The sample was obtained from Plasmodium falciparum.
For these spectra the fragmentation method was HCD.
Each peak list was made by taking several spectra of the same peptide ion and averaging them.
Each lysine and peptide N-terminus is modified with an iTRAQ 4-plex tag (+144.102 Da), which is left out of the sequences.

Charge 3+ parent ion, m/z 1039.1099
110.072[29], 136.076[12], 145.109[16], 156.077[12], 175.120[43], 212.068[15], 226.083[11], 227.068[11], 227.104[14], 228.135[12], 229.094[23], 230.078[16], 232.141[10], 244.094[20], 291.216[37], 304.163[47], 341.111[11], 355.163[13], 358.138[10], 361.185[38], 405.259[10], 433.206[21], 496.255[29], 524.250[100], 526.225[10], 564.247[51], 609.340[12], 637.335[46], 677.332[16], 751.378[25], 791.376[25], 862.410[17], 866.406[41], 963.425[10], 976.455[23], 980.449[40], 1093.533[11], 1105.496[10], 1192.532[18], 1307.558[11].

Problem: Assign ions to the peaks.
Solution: 175.120 = y1; 304.163 = y2; 433.206 = y3; 564.247 = y4; 677.332 = y5; 791.376 = y6; 862.410 = y7; 976.455 = y8; 1105.496 = y9; 1192.532 = y10; 1307.558 = y11; 232.141 = b1; 361.185 = b2; 524.250 = b3; 637.335 = b4; 751.378 = b5; 866.406 = b6; 980.449 = b7; 1093.533 = b8; 963.425 = b7-NH3; 496.255 = a3; 609.340 = a4; 226.083 = internal-NE-H2O; 228.135 = internal-IN; 229.094 = internal-NN; 230.078 = internal-ND; 244.094 = internal-NE; 358.138 = internal-NNE; 136.076 = Imm-Y; 145.109 = intact tag

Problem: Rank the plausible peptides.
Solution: SEYINDNINNEDQDDSENANIMEER - high